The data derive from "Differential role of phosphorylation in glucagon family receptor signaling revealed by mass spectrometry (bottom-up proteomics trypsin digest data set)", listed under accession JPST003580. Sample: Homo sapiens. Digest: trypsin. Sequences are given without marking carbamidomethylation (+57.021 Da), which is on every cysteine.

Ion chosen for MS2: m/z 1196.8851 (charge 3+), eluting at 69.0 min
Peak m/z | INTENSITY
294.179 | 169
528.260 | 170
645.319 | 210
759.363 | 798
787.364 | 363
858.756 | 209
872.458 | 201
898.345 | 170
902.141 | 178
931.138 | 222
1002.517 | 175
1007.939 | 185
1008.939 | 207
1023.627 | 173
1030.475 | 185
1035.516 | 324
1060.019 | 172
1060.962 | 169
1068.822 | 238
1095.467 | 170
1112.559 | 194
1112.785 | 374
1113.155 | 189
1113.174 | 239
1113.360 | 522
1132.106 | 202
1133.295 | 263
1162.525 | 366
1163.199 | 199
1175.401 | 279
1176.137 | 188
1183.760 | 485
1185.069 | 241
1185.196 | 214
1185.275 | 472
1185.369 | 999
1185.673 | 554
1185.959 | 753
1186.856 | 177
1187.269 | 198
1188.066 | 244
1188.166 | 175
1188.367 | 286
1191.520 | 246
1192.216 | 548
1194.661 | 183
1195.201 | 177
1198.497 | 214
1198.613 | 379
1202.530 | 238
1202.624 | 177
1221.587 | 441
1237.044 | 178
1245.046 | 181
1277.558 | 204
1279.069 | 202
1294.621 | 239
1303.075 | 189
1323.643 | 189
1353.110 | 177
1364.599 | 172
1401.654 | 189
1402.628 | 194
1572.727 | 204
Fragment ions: 528.260 = b5, 645.319 = y5, 759.363 = y6, 787.364 = b7, 872.458 = y7, 1030.475 = y16 2+, 1035.516 = y8, 1163.199 = y29 3+, 1221.587 = y9, 1245.046 = y20 2+, 1401.654 = y23 2+, 1572.727 = y26-H2O 2+
Best candidate: TPEVTCVVVDVSQDDPEVQFTWYINNEQVR, carrying a sodium ion in place of a proton (+21.982 Da) at an undetermined site
Certainty: 40%
Alternative assignments: none of these (60%)
Neutral mass: 3587.633 Da